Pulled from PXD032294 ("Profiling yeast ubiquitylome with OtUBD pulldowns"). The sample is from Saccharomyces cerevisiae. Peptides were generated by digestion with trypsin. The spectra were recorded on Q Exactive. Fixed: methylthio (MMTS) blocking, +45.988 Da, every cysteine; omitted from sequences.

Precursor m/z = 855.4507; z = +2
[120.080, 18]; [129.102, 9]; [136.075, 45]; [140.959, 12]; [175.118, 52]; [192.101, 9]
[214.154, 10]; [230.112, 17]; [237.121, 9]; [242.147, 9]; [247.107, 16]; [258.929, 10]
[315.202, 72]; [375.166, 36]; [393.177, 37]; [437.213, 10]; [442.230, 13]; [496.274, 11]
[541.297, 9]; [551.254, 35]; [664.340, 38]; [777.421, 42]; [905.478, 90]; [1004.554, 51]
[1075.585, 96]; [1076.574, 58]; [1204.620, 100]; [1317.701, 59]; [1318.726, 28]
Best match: YTQLEAVQLLNFDR (confidence 99%)
Modified residues: none
Molecular formula: C77H120N20O24
Matched intensity: 78%
Backbone bonds with an ion: 10 of 13
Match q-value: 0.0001
Protein's organism: Saccharomyces cerevisiae
Peak assignments: 1204.620: y10; 1075.585: y9; 905.478: y7; 1317.701: y11; 175.118: y1; 1004.554: y8; 136.075: imm Y; 777.421: y6; 664.340: y5; 393.177: b3; 375.166: b3-H2O; 551.254: y4; 120.080: imm F; 230.112: int. TQ; 247.107: b2-H2O; 442.230: int. QLEA; 437.213: y3; 214.154: int. QL-CO; 242.147: int. QL; 237.121: a2